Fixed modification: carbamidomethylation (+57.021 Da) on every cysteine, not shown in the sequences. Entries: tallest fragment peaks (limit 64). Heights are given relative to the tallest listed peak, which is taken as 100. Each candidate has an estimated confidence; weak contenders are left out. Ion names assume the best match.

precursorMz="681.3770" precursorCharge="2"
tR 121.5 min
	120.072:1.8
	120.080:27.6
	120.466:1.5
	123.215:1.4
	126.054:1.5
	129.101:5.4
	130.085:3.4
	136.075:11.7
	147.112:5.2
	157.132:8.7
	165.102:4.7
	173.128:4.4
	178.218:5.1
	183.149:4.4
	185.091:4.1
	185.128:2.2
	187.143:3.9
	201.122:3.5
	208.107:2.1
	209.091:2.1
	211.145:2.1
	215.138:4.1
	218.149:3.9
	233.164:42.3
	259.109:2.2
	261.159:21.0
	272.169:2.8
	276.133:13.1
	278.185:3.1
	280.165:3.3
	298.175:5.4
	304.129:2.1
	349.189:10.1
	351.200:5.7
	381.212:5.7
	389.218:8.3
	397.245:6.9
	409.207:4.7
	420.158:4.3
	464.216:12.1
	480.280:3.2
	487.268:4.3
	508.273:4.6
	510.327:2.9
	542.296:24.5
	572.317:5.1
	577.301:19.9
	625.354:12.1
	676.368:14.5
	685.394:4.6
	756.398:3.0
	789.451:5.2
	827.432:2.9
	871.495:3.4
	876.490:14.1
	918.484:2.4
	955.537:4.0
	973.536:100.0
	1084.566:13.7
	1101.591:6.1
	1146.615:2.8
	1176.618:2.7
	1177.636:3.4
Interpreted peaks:
  120.080 imm(F)
  129.101 y1-H2O
  130.085 y1-NH3
  147.112 y1
  185.091 int PS
  201.122 y2-NH3
  218.149 y2
  233.164 a2
  261.159 b2
  276.133 int FQ
  280.165 int PSL-H2O
  298.175 int PSL
  349.189 y3
  389.218 b3
  397.245 int PSLV
  464.216 y4
  487.268 y9++
  510.327 int PSLVL
  542.296 y10-H2O++
  577.301 y5
  625.354 int PSLVLD
  676.368 y6
  789.451 y7
  876.490 y8
  973.536 y9
  1084.566 y10-NH3
  1101.591 y10
Putative peptide: LFQPSLVLDMAK
Confidence in the match: 0.99
Other possibilities: none in contention
Modifications: none; Monoisotopic mass: 1360.7425 Da; Mass error: -2.2 ppm; Explained intensity: 74%; Bonds covered: 10 of 11; Species: Homo sapiens; Neutral mass: 1360.739 Da; Termini: one end was not made by the enzyme; Residues the ladder does not order: L1-F2

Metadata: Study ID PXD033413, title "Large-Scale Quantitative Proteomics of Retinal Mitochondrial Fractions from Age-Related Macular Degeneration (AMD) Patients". Sample species: Homo sapiens. Sample conditions: material: retinal pigment epithelium, organelle-enriched fraction; clinical group: early AMD (Minnesota Grading System stage 2). Enzyme used for proteolysis: trypsin. Acquired on Orbitrap Fusion Lumos.